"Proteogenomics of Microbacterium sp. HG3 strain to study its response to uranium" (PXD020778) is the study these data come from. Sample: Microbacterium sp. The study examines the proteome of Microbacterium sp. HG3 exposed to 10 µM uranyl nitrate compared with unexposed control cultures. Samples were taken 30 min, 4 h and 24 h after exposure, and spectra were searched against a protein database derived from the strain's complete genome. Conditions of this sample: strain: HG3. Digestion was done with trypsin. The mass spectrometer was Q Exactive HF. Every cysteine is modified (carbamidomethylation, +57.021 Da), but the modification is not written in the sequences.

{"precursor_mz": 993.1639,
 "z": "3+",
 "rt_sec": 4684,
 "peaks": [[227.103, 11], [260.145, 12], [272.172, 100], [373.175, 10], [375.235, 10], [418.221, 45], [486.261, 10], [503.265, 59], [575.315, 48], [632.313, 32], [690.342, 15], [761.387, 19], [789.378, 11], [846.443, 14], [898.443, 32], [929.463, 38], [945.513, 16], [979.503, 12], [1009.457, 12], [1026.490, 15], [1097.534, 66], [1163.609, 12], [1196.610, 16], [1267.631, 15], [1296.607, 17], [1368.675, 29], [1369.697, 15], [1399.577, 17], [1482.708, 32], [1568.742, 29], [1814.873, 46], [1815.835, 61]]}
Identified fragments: y3 +LSR = 375.235, y5 +AE = 575.315, y6 +D = 690.342, y7 +A = 761.387, y8 +H = 898.443, y9 +Q = 1026.490, y10 +A = 1097.534, y11 +V = 1196.610, y12 +A = 1267.631, y13 +T = 1368.675, y17 = 1814.873, b5 = 503.265, b6 +E = 632.313, b8 +TL = 846.443, b9 +V = 945.513, b11 +FA = 1163.609, y4-18 = 486.261, y9-17 = 1009.457, internal PE = 227.103, internal MK = 260.145
Sequences that fit:
1) GSMKVETLVFAPEGYTAVAQHADAELSR (near certain, 99%)
Modified residues: none
Error: +1.6 ppm
Bond coverage: 15 of 27
Observed mass: 2976.470 Da
Order not fixed by the main ion series: G1-V5, T7-L8, F10-A11, P12-Y15, A24-E25, L26-R28